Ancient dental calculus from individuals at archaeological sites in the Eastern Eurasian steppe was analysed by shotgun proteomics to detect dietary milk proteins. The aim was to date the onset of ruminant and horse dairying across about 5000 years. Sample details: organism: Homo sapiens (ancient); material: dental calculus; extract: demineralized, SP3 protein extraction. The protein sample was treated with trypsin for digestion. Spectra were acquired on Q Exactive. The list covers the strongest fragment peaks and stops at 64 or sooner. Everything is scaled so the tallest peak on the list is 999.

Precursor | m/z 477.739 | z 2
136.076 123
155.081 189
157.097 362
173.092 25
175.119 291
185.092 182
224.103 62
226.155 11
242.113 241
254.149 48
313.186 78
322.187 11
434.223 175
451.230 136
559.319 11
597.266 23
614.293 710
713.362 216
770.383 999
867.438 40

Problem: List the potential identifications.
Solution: SPGVYFER
Confidence in the match: high

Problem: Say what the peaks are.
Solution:
175.119: y1
451.230: y3
614.293: y4
713.362: y5
770.383: y6
867.438: y7
434.223: y7^2+
185.092: b2
242.113: b3
597.266: y4-NH3
224.103: b3-H2O
157.097: a2
155.081: int. PG
254.149: int. PGV
136.076: Imm-Y

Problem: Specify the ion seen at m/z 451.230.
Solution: The ion observed at m/z 451.230 is y3. It represents the last 3 residues (FER), charge 1+.

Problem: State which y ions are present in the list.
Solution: y1, y3, y4, y5, y6 and y7.

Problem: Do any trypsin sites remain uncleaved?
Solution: Zero missed sites.

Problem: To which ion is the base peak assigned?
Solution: m/z 770.383 represents y6, namely the last 6 residues (GVYFER), charge 1+.